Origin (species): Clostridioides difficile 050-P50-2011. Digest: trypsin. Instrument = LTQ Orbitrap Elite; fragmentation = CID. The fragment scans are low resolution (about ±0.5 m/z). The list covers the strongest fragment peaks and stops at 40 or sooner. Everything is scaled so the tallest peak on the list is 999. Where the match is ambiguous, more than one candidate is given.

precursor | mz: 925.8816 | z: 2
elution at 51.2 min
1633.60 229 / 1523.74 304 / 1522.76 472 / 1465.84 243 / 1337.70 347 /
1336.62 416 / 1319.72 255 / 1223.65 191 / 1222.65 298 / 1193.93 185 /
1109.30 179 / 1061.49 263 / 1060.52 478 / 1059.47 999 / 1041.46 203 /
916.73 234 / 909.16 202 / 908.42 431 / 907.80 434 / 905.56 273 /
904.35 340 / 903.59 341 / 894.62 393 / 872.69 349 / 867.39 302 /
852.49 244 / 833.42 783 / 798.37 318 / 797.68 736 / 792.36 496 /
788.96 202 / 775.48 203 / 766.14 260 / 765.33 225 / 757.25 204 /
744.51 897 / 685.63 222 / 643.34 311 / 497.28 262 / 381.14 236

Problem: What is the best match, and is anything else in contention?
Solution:
* DAAAGENYEWTDM(+15.99)YAK	secure, 99%

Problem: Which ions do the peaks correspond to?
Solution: 1059.47 = y8, 744.51 = y6, 797.68 = y13(2+), 792.36 = b8, 1060.52 = y8 M+1, 1522.76 = y12, 1336.62 = y10, 1337.70 = y10 M+1, 643.34 = y5, 1523.74 = y12 M+1, 1222.65 = y9, 497.28 = b6-H2O, 1465.84 = y11, 381.14 = y3, 916.73 = parent-H2O(2+), 1633.60 = b14, 1041.46 = y8-H2O, 775.48 = b8-NH3, 1223.65 = y9 M+1

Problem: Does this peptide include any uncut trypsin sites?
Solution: Missed cleavages: none.

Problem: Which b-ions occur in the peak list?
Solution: b8 and b14.

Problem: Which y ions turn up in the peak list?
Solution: y3, y5, y6, y8, y9, y10, y11, y12 and y13.

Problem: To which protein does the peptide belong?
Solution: NADH peroxidase (rbr1_1, A0A9X8RHB1), residues 76 to 91.